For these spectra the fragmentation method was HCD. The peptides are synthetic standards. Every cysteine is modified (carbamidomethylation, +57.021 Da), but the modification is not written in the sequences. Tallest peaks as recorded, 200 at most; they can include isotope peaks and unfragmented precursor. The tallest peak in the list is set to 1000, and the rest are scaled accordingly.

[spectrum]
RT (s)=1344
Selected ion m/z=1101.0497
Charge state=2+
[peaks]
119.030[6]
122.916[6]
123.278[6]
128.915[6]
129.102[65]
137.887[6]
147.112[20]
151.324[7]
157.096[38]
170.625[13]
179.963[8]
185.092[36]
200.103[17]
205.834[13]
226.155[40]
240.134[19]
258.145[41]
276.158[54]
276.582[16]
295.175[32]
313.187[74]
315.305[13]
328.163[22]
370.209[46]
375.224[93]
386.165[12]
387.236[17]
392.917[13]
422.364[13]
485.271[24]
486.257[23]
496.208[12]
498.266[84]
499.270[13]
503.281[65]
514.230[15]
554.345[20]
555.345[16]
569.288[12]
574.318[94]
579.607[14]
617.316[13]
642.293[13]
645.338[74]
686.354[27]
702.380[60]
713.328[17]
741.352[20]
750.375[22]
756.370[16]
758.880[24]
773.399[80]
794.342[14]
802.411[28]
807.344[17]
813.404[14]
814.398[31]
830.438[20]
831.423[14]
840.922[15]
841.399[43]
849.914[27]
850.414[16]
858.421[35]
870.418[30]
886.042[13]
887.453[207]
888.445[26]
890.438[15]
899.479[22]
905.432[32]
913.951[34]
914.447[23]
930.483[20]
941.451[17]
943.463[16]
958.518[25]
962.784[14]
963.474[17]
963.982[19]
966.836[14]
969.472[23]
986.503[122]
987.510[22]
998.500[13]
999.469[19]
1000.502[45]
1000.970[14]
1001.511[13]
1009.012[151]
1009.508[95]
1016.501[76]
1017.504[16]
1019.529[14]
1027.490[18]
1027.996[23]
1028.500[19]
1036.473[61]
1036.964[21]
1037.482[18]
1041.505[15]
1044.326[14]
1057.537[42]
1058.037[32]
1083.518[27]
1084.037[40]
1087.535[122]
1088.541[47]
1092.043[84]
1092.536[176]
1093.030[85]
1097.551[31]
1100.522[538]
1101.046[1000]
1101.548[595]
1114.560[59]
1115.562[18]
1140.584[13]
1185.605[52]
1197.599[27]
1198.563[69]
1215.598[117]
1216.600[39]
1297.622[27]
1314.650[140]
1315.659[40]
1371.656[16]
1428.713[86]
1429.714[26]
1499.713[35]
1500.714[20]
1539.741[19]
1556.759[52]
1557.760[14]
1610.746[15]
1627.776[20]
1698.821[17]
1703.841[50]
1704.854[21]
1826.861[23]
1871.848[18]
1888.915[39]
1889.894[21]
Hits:
1) SPKGQFQNVQAEGQQAQVEK (confident, 99%)
Modifications: none
Chemical formula: C93H149N29O33
Calculated mass: 2200.0873 Da
Intensity explained: 78%
Cleavages seen: 19 of 19
Order taken from the database: none
Peak labels:
m/z 129.102: y1-H2O
m/z 147.112: y1
m/z 157.096: a2
m/z 185.092: b2
m/z 200.103: internal QA
m/z 226.155: internal PK
m/z 258.145: y2-H2O
m/z 276.158: y2
m/z 295.175: b3-H2O
m/z 313.187: b3
m/z 328.163: internal QQA
m/z 370.209: b4
m/z 375.224: y3
m/z 386.165: internal QAEG
m/z 485.271: y4-H2O
m/z 486.257: y4-NH3
m/z 498.266: b5
m/z 499.270: b5 M+1
m/z 503.281: y4
m/z 574.318: y5
m/z 645.338: b6
m/z 702.380: y6
m/z 741.352: b14-H2O(2+)
m/z 750.375: b14(2+)
m/z 756.370: b7-NH3
m/z 773.399: b7
m/z 813.404: y7-NH3
m/z 814.398: b15(2+)
m/z 830.438: y7
m/z 840.922: b16-H2O(2+)
m/z 841.399: b16-NH3(2+)
m/z 849.914: b16(2+)
m/z 850.414: b16(2+) M+1
m/z 870.418: b8-NH3
m/z 887.453: b8
m/z 905.432: b17-NH3(2+)
m/z 913.951: b17(2+)
m/z 914.447: b17(2+) M+1
m/z 963.474: b18(2+)
m/z 963.982: b18(2+) M+1
m/z 969.472: b9-NH3
m/z 986.503: b9
m/z 987.510: b9 M+1
m/z 998.500: y9-H2O
m/z 999.469: y9-NH3
m/z 1000.502: y18-NH3(2+)
m/z 1009.012: y18(2+)
m/z 1009.508: y18(2+) M+1
m/z 1016.501: y9
m/z 1017.504: y9 M+1
m/z 1057.537: y19(2+)
m/z 1058.037: y19(2+) M+1
m/z 1087.535: y10
m/z 1088.541: y10 M+1
m/z 1092.043: prec-H2O(2+)
m/z 1092.536: prec-NH3(2+)
m/z 1093.030: prec-NH3(2+) M+1
m/z 1097.551: b10-NH3
m/z 1101.046: prec(2+)
m/z 1101.548: prec(2+) M+1
m/z 1114.560: b10
m/z 1115.562: b10 M+1
m/z 1185.605: b11
m/z 1197.599: y11-H2O
m/z 1198.563: y11-NH3
m/z 1215.598: y11
m/z 1216.600: y11 M+1
m/z 1297.622: b12-NH3
m/z 1314.650: b12
m/z 1315.659: b12 M+1
m/z 1371.656: b13
m/z 1428.713: y13
m/z 1429.714: y13 M+1
m/z 1499.713: b14
m/z 1500.714: b14 M+1
m/z 1539.741: y14-NH3
m/z 1556.759: y14
m/z 1557.760: y14 M+1
m/z 1610.746: b15-NH3
m/z 1627.776: b15
m/z 1698.821: b16
m/z 1703.841: y15
m/z 1704.854: y15 M+1
m/z 1826.861: b17
m/z 1888.915: y17